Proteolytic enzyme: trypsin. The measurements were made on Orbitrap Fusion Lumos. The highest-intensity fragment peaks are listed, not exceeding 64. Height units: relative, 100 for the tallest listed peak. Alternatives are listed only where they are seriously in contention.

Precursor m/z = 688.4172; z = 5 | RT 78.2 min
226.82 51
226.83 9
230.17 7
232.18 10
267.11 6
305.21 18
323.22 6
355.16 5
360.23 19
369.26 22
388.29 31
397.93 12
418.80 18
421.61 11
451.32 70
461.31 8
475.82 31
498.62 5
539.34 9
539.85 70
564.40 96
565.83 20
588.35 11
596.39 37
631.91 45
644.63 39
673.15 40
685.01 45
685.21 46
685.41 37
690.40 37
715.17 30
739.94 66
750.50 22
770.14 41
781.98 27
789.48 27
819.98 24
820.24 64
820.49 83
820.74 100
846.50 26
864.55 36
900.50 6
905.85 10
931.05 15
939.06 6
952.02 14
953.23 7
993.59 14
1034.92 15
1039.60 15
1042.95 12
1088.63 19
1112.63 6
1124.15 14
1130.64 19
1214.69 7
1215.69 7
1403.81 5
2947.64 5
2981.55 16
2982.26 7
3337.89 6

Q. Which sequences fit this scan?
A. [TMTpro]-K[TMTpro]VNQLASEVNALK[TMTpro]HENSVLK[TMTpro] (confidence 99%)

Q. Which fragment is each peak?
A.
* 267.11 = int. HE
* 305.21 = tag ion
* 369.26 = b1(2+)
* 418.80 = b2(2+)
* 451.32 = y1
* 475.82 = b3(2+)
* 539.85 = b4(2+)
* 564.40 = y2
* 565.83 = y7(2+)
* 596.39 = b5(2+)
* 631.91 = b6(2+)
* 685.01 = precursor-17(5+)
* 685.21 = precursor-17(5+) iso1
* 685.41 = precursor-17(5+) iso2
* 739.94 = b8(2+)
* 750.50 = y4
* 770.14 = b13(3+)
* 781.98 = y8(2+)
* 789.48 = b9(2+)
* 846.50 = b10(2+)
* 864.55 = y5
* 931.05 = y11(2+)
* 993.59 = y6
* 1088.63 = y14(2+)
* 1112.63 = y7-18
* 1124.15 = y15(2+)
* 1130.64 = y7

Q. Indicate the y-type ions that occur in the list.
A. y1, y2, y4, y5, y6, y7, y8, y11, y14 and y15.

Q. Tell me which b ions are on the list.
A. b1, b2, b3, b4, b5, b6, b8, b9, b10 and b13.